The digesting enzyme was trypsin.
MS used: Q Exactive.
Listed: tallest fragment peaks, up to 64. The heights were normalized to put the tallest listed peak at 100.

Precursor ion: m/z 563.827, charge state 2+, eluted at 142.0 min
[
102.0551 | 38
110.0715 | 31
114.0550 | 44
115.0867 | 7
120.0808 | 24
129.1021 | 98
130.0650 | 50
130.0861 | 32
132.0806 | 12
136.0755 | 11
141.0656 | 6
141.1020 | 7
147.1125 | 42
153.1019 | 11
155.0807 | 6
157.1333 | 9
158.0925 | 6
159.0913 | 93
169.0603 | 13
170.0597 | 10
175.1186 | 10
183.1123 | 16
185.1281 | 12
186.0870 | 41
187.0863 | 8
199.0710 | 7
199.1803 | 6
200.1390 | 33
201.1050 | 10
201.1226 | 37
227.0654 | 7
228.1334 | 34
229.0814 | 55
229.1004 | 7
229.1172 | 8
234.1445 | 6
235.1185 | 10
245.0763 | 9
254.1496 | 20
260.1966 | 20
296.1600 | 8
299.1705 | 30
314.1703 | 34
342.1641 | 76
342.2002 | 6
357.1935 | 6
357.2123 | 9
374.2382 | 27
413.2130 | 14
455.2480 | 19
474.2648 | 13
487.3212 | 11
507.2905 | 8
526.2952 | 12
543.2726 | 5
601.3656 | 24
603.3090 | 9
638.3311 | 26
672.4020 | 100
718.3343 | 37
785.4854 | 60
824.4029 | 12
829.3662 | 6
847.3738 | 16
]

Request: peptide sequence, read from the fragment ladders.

Precursor neutral mass is 1125.639 Da (m/z 563.827, charge state 2+).

Starting from water plus a proton (19.018), the y series reads from the C-terminus:
y1 147.1125: +128.0947 = K
y2 260.1966: +113.0841 = L/I
y3 374.2382: +114.0416 = N
y4 487.3212: +113.0830 = L/I
y5 601.3656: +114.0444 = N
y6 672.4020: +71.0364 = A
y7 785.4854: +113.0834 = L/I
Step from the final y ion to the whole peptide (MH+): 341.16 = a stretch that the mass alone does not identify

With a proton (1.007) as the starting point, the b ladder from the N-terminus reads:
b1 114.0550: +113.0477 = A with the terminal +42.01
b2 229.0814: +115.0264 = D
b3 342.1641: +113.0827 = L/I
b4 455.2480: +113.0839 = L/I

Record: peptide [Acetyl]-ADLLANINLK, matched; mass 1125.639 Da, calculated. The mass differences alone cannot distinguish L from I.

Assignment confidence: very high, 99%
Peak assignments: 672.4020 = y6; 129.1021 = y1-H2O; 342.1641 = b3; 785.4854 = y7; 229.0814 = b2; 114.0550 = b1; 147.1125 = y1; 314.1703 = a3; 130.0861 = y1-NH3; 299.1705 = internal LAN; 374.2382 = y3; 601.3656 = y5; 260.1966 = y2; 455.2480 = b4; 413.2130 = internal ANIN; 487.3212 = y4; 357.2123 = y3-NH3; 342.2002 = internal DLL